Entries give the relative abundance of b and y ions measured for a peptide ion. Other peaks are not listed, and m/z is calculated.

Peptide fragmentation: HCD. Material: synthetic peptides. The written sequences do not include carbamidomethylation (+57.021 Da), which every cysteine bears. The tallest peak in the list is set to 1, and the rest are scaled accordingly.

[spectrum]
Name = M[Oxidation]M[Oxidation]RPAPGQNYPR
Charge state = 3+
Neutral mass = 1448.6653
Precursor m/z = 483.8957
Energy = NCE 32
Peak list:
136.589,0.01 = y2 2+
175.119,0.16 = y1
218.121,0.03 = y3 2+
226.093,0.15 = b3 2+
272.172,0.52 = y2
274.620,0.05 = b4 2+
295.078,0.03 = b2
310.138,0.31 = b5 2+
339.172,0.03 = y5 2+
358.665,0.04 = b6 2+
387.175,0.18 = b7 2+
416.209,0.55 = y7 2+
435.235,0.37 = y3
451.179,0.17 = b3
500.254,0.03 = y9 2+
508.226,0.02 = b9 2+
548.232,0.02 = b4
549.278,1.00 = y4
578.305,0.20 = y10 2+
619.269,0.78 = b5
651.822,0.10 = y11 2+
677.337,0.38 = y5
734.358,0.84 = y6
773.343,0.16 = b7
831.411,0.51 = y7
901.402,0.04 = b8
902.448,0.04 = y8
999.501,0.04 = y9
1015.445,0.02 = b9

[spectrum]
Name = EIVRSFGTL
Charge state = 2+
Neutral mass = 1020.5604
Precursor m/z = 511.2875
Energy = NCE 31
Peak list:
132.102,0.77 = y1
233.150,0.30 = y2
243.134,0.16 = b2
437.239,0.04 = y4
498.303,0.06 = b4
585.336,0.07 = b5
680.373,0.30 = y6
732.404,0.17 = b6
779.441,1.00 = y7
789.425,0.51 = b7
890.473,0.44 = b8

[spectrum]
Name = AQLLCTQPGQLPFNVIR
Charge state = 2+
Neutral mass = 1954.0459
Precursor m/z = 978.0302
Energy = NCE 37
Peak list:
175.119,0.14 = y1
200.103,0.81 = b2
288.203,0.06 = y2
313.187,0.52 = b3
387.271,0.04 = y3
426.271,0.07 = b4
501.314,0.04 = y4
586.302,0.02 = b5
648.383,0.02 = y5
687.349,0.01 = b6
745.436,0.42 = y6
858.520,0.12 = y7
986.578,0.03 = y8
1043.600,0.07 = y9
1140.652,1.00 = y10
1268.711,0.10 = y11
1369.759,0.16 = y12
1529.789,0.18 = y13
1642.873,0.05 = y14
1755.957,0.02 = y15

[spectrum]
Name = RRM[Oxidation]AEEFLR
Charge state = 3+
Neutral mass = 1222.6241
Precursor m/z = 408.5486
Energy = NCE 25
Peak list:
157.108,0.24 = b2 2+
175.119,1.00 = y1
218.139,0.08 = y3 2+
230.626,0.20 = b3 2+
266.145,0.06 = b4 2+
288.203,0.19 = y2
330.666,0.23 = b5 2+
395.187,0.62 = b6 2+
435.271,0.84 = y3
468.721,0.89 = b7 2+
525.263,0.90 = b8 2+
531.282,0.09 = b4
534.269,0.48 = y8 2+
564.314,0.97 = y4
693.357,0.22 = y5
764.394,0.39 = y6

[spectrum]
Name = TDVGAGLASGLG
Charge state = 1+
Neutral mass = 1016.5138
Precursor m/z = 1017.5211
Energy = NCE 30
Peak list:
189.123,0.09 = y2
217.082,0.12 = b2
333.177,0.21 = y4
373.172,0.21 = b4
404.214,0.22 = y5
444.209,0.25 = b5
501.230,0.54 = b6
517.298,0.15 = y6
614.314,1.00 = b7
685.352,0.49 = b8
829.405,0.22 = b10

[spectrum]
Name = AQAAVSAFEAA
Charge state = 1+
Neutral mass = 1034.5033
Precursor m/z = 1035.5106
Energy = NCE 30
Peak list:
200.103,0.15 = b2
271.140,0.50 = b3
342.177,1.00 = b4
437.203,0.06 = y4
441.246,0.42 = b5
528.278,0.29 = b6
595.272,0.07 = y6
599.315,0.24 = b7
746.383,0.15 = b8
875.426,0.13 = b9

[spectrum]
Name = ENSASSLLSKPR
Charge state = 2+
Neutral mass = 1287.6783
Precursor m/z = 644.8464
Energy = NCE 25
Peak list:
175.119,0.06 = y1
244.093,0.30 = b2
272.172,0.70 = y2
331.125,0.22 = b3
400.267,0.32 = y3
400.753,0.03 = y7 2+
402.162,0.12 = b4
444.269,0.12 = y8 2+
479.788,0.17 = y9 2+
487.299,0.76 = y4
489.194,0.08 = b5
523.304,0.61 = y10 2+
576.226,0.04 = b6
580.325,0.43 = y11 2+
600.383,0.82 = y5
689.310,0.08 = b7
713.467,0.39 = y6
800.499,0.59 = y7
802.394,0.08 = b8
887.531,1.00 = y8
889.426,0.05 = b9
958.568,0.37 = y9
1017.521,0.06 = b10
1045.600,0.44 = y10
1114.574,0.01 = b11

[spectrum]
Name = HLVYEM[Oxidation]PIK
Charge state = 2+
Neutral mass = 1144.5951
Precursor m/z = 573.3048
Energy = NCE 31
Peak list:
147.113,0.17 = y1
251.150,1.00 = b2
260.197,0.05 = y2
350.219,0.16 = b3
357.250,0.33 = y3
395.184,0.16 = b6 2+
504.285,0.10 = y4
513.282,0.07 = b4
633.328,0.06 = y5
642.325,0.16 = b5
789.360,0.31 = b6
796.391,0.26 = y6
895.459,0.74 = y7
999.497,0.05 = b8
1008.543,0.29 = y8

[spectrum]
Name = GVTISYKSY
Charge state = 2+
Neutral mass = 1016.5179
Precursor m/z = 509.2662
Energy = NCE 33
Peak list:
157.097,0.33 = b2
182.081,0.27 = y1
258.145,0.46 = b3
269.113,0.13 = y2
397.208,0.49 = y3
458.261,0.03 = b5
560.271,0.21 = y4
647.304,1.00 = y5
760.388,0.23 = y6
836.451,0.04 = b8
861.435,0.25 = y7

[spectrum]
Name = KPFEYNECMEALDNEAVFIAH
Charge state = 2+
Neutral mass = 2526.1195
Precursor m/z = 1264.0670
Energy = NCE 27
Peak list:
156.077,1.00 = y1
226.155,0.12 = b2
227.114,0.92 = y2
340.198,0.38 = y3
373.223,0.07 = b3
487.266,0.60 = y4
502.266,0.10 = b4
586.335,0.14 = y5
657.372,0.12 = y6
665.329,0.12 = b5
700.286,0.02 = b11 2+
779.372,0.06 = b6
786.414,0.04 = y7
814.342,0.02 = b13 2+
871.363,0.02 = b14 2+
900.457,0.17 = y8
908.415,0.13 = b7
935.885,0.09 = b15 2+
971.403,0.08 = b16 2+
1013.438,0.05 = y17 2+
1015.484,0.11 = y9
1020.938,0.05 = b17 2+
1068.446,0.05 = b8
1077.959,0.02 = y18 2+
1094.472,0.02 = b18 2+
1128.568,0.06 = y10
1151.493,0.08 = y19 2+
1199.605,0.06 = y11

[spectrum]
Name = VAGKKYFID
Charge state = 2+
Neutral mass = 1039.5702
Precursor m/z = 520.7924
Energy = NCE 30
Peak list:
134.045,0.09 = y1
171.113,0.52 = b2
228.134,0.04 = b3
247.129,0.25 = y2
356.229,0.02 = b4
394.197,0.02 = y3
397.732,0.05 = b7 2+
407.229,0.01 = y6 2+
435.740,0.37 = y7 2+
454.274,0.23 = b8 2+
471.258,1.00 = y8 2+
484.324,0.03 = b5
557.261,0.02 = y4
647.388,0.07 = b6
685.356,0.15 = y5
794.456,0.21 = b7
813.451,0.04 = y6
870.472,0.38 = y7
907.540,0.03 = b8
941.509,0.17 = y8

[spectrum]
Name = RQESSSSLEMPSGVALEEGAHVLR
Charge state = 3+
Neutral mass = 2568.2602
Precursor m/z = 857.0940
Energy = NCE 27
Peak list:
502.736,0.30 = b9 2+
512.283,0.10 = y9 2+
524.330,0.10 = y4
547.801,0.20 = y10 2+
652.389,0.20 = y6
717.889,0.80 = y14 2+
738.343,0.20 = b14 2+
762.338,0.20 = b7
773.862,0.20 = b15 2+
781.432,0.30 = y7
783.409,0.20 = y15 2+
847.930,0.40 = y16 2+
875.422,0.20 = b8
910.474,0.40 = y8
1004.464,0.80 = b9
1023.558,0.30 = y9
1094.595,0.60 = y10
1135.505,1.00 = b10
1434.770,0.40 = y14

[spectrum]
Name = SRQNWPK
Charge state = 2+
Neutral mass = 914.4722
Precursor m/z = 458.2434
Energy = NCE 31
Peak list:
147.113,0.21 = y1
244.140,0.06 = b2
244.166,0.87 = y2
336.664,0.08 = b5 2+
372.199,0.03 = b3
385.191,0.03 = b6 2+
486.242,0.55 = b4
544.288,0.01 = y4
672.321,1.00 = b5